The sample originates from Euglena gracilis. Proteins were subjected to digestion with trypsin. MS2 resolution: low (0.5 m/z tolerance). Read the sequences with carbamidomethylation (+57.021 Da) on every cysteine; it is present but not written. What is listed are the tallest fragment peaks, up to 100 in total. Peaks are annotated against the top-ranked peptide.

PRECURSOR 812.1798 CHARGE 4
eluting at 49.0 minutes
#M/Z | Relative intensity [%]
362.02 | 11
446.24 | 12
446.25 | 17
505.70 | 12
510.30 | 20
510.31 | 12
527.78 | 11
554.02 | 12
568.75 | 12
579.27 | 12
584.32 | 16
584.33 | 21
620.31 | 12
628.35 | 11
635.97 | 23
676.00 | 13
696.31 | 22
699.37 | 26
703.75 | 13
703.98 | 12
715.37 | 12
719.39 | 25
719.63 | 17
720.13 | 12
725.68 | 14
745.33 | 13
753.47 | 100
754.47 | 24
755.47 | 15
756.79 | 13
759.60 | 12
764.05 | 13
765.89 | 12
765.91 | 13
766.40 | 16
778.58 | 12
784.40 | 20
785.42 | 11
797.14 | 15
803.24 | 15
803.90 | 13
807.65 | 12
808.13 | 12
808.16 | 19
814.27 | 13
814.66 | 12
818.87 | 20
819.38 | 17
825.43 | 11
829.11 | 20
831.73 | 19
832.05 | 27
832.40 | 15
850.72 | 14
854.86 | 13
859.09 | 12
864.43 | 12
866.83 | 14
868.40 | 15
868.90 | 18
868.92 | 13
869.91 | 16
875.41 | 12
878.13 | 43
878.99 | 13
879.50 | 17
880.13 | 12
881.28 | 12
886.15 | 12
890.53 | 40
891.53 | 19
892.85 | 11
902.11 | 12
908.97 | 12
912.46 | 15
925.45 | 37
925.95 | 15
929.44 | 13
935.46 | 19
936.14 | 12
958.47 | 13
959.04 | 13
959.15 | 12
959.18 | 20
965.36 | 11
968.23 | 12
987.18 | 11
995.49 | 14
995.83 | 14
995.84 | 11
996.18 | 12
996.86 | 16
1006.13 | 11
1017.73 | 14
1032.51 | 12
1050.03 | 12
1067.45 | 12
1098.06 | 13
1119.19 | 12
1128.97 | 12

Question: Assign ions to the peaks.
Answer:
753.47: y7+
890.53: y8+
878.13: y24+++
818.87: b15++
868.40: b16++
925.45: b17++
754.47: y7+ 13C
891.53: y8+ 13C

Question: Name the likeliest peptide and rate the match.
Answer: DAADNKFATRADNVFVIGSSIYHPLVSLPK
Reliability: 99%

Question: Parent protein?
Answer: 40S ribosomal protein S4 (A0A7L5NVH6), residues 212 to 241.